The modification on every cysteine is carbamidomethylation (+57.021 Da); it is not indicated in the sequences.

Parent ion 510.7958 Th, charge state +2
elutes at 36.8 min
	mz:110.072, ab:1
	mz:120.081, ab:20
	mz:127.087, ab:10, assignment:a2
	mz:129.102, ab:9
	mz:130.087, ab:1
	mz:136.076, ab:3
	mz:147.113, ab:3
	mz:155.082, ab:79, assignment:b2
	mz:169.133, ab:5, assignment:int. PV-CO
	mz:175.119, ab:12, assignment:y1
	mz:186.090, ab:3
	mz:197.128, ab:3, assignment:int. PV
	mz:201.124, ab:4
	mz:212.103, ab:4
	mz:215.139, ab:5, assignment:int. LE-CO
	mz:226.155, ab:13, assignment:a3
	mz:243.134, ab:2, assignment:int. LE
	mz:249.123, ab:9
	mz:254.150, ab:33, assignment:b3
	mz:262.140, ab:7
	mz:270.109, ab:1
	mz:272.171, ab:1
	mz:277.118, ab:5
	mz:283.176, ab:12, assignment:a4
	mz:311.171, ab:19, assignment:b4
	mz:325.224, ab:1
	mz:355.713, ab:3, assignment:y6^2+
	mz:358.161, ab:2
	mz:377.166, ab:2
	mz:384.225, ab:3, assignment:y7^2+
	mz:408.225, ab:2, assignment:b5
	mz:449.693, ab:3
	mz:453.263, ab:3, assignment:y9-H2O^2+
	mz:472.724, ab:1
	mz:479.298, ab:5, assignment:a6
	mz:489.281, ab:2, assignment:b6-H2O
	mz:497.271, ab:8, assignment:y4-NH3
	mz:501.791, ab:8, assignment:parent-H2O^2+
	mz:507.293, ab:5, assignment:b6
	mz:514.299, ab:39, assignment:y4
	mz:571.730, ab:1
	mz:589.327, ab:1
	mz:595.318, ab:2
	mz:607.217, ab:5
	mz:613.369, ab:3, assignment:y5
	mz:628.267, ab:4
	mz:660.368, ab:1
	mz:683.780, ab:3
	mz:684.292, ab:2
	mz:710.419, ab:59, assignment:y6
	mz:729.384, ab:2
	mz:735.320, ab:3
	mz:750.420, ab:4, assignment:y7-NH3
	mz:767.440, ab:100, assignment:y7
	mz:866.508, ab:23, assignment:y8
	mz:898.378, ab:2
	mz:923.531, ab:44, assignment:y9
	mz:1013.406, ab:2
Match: PGVGPVPLER
Chance of being right: 0.99
Other contenders: -
Modified residues: none
Calculated mass: 1019.5764 Da
Error: +0.7 ppm
Share of listed intensity explained: 82%
Observed mass: 1019.577 Da
Stretches of unproven order: P7-E9

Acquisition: The biological material was derived from Homo sapiens. The method of fragmentation was HCD.